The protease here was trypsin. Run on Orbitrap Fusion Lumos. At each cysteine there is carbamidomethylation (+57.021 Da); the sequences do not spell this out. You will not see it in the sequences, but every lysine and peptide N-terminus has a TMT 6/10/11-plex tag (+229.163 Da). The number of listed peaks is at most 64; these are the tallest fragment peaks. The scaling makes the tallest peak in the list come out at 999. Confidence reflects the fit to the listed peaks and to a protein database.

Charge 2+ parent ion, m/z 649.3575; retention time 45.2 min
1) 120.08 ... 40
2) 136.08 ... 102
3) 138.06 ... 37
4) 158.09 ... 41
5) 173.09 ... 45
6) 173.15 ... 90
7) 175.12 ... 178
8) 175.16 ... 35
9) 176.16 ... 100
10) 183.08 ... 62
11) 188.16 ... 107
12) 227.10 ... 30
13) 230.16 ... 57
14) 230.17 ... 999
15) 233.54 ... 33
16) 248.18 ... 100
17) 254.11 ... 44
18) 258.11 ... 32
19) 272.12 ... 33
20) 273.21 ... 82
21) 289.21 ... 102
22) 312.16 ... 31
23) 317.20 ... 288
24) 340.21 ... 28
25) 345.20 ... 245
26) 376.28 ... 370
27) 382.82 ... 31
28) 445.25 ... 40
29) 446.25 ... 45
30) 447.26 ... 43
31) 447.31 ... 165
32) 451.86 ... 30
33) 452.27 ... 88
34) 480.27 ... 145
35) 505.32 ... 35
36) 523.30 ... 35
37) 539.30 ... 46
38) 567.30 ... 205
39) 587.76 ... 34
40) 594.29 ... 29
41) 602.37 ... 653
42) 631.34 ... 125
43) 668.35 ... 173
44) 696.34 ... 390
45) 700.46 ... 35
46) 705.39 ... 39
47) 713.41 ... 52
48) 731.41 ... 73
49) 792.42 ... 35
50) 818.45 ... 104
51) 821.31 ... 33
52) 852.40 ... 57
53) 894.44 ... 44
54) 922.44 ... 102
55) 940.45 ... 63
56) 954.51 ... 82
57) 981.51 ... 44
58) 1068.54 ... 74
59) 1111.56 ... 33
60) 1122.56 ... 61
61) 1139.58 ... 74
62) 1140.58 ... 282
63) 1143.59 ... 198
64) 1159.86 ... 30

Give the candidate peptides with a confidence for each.
SYSEPEK
Confidence: confident, 99%
Not ruled out: none in contention

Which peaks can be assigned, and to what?
imm. Y 136.08; cleaved tag 230.17; a_1 289.21; b_1 317.20; y_1 376.28; a_2 452.27; b_2 480.27; y_2 505.32; a_3 539.30; b_3 567.30; y_3 602.37; a_4 668.35; b_4 696.34; y_4-H2O 713.41; y_4 731.41; y_5 818.45; a_6 894.44; b_6 922.44; y_6 981.51

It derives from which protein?
Protein Shroom2 (Shroom2, A2ALU4), residues 796 to 802; it is shared, with other genes numbering 1.

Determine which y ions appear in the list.
y1, y2, y3, y4, y5 and y6.